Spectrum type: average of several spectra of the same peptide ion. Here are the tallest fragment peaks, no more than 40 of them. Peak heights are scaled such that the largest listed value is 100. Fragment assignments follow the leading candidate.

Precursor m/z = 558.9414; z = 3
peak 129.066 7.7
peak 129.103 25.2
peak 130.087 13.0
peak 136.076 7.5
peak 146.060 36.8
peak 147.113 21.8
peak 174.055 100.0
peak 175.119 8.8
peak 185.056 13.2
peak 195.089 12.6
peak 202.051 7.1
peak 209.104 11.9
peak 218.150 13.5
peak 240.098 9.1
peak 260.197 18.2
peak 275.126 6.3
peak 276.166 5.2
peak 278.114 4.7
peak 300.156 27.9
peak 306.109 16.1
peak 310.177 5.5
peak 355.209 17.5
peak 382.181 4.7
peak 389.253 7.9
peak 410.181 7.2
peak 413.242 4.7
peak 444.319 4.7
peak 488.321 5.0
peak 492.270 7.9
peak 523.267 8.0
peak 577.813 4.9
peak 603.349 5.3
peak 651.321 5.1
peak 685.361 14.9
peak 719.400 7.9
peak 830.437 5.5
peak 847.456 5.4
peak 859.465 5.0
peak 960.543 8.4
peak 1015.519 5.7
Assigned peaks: 147.11: y1 | 218.15: y2 | 355.21: y3 | 492.27: y4 | 719.40: y6 | 847.46: y7 | 960.54: y8 | 577.81: y10(2+) | 685.36: y12(2+) | 306.11: b2 | 129.10: y1-H2O | 130.09: y1-NH3 | 278.11: a2 | 410.18: int(SQGH)
Proposed sequence: SW(+31.99)SQGHLQINHHAK, 99%
Elemental formula: C72H107N25O22
Calculated monoisotopic mass: 1673.8022 Da
Matched intensity: 33%
Cleavages seen: 9 of 13
Source protein: Hydroxycarboxylate dehydrogenase B (hcxB, P30178)

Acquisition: Source species: Escherichia coli. Fragmentation was done with HCD.